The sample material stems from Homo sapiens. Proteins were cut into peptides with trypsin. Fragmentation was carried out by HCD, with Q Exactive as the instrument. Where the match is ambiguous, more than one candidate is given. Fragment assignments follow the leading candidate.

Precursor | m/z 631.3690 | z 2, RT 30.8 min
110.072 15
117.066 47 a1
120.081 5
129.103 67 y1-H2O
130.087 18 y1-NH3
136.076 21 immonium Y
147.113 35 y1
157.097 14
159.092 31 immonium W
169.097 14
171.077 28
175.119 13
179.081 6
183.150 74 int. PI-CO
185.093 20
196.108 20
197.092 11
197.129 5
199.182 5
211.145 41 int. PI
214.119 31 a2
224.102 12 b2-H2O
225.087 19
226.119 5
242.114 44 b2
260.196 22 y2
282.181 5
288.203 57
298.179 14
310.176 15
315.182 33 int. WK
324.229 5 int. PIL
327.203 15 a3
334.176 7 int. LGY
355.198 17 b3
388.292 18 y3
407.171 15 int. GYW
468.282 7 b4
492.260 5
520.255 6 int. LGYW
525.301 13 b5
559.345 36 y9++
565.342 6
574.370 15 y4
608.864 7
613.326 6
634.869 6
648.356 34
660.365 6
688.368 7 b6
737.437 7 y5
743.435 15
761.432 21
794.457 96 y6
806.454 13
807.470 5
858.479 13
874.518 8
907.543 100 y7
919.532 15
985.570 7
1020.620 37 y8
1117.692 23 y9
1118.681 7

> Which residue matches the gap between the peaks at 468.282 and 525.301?
They sit 57.019 apart, and that matches glycine (G) (residue mass 57.021).

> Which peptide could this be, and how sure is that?
1) [Carbamidomethyl]-SPILGYWKIK [high]

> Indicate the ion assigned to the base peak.
m/z: 907.543 | Ion: y7 | Description: the last 7 residues (LGYWKIK), charge 1+

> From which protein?
Glutathione S-transferase class-mu 26 kDa isozyme (P08515, Schistosoma japonicum), residues 2 to 11.

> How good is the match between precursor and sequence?
By calculation the m/z is 631.3688, which means an error of +0.3 ppm.

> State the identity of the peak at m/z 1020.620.
The peak at m/z 1020.620 belongs to y8, i.e. the last 8 residues (ILGYWKIK), charge 1+.